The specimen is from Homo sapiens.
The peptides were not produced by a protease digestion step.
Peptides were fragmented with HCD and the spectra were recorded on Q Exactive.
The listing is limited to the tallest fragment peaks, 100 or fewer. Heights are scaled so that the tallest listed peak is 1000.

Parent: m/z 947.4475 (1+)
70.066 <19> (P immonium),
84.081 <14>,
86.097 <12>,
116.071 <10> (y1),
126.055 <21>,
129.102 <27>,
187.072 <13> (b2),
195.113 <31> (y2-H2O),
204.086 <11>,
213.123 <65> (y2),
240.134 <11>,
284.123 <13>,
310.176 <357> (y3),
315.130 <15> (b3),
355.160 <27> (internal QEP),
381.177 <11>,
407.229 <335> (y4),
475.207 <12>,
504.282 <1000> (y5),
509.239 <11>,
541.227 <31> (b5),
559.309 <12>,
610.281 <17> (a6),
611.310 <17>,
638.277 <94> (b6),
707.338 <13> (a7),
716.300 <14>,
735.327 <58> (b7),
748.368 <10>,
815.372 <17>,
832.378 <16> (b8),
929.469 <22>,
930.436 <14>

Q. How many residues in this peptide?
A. The peptide is 9 residues long.

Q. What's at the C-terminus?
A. P = proline.

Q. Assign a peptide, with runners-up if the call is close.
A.
* GEQEPPPPP (very high, 99%)

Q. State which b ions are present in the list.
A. b2, b3, b5, b6, b7 and b8.

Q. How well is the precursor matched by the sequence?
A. A theoretical m/z of 947.4469 puts the error at +0.6 ppm.